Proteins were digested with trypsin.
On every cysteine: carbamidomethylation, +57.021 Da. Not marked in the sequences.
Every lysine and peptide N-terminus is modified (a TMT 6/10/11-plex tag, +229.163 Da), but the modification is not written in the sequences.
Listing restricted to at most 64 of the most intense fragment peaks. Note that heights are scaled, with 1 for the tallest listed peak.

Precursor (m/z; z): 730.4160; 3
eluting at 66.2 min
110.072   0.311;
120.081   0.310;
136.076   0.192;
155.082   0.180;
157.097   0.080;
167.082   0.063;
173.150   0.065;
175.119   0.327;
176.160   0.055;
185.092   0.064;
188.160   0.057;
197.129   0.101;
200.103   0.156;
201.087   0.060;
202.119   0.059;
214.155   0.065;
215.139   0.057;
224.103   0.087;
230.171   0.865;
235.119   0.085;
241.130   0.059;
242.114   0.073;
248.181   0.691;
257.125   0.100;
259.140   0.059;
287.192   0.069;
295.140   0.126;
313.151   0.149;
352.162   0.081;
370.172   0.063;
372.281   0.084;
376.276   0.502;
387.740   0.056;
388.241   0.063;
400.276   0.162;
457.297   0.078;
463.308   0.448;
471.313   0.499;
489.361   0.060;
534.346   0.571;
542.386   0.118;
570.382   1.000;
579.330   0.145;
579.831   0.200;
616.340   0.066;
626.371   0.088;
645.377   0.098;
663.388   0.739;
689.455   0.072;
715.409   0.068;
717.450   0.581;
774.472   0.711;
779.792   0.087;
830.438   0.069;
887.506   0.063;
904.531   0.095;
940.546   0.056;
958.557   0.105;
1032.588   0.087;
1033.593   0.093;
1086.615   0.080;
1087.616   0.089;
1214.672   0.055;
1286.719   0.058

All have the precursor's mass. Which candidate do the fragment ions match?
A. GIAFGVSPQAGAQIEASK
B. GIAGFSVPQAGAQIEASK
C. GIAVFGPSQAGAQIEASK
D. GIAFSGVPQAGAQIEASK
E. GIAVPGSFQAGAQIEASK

Option C: GIAVFGPSQAGAQIEASK.

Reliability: confident, 99%
Assignments:
b(4)	570.382
intact tag	230.171
y(4)	663.388
b(6)	774.472
b(5)	717.450
y(3)	534.346
y(1)	376.276
b(3)	471.313
y(2)	463.308
Imm-F	120.081
int GP	155.082
b(2)	400.276
int QA	200.103
int PSQ	313.151
int PSQ-H2O	295.140
a(4)	542.386
b(8)	958.557
int QAG	257.125
y(4)-H2O	645.377
y(6)	904.531
y(8) iso1	1033.593
b(9) iso1	1087.616
int GPS-H2O	224.103
y(8)	1032.588
a(2)	372.281
int PS-CO	157.097
b(9)	1086.615
int GPS	242.114
a(5)	689.455
b(1)	287.192
y(10)^2+	616.340
int PS	185.092
int GPSQ	370.172
int PS-H2O	167.082
y(6)-NH3	887.506
int EA	201.087
b(8)-H2O	940.546
b(11)	1214.672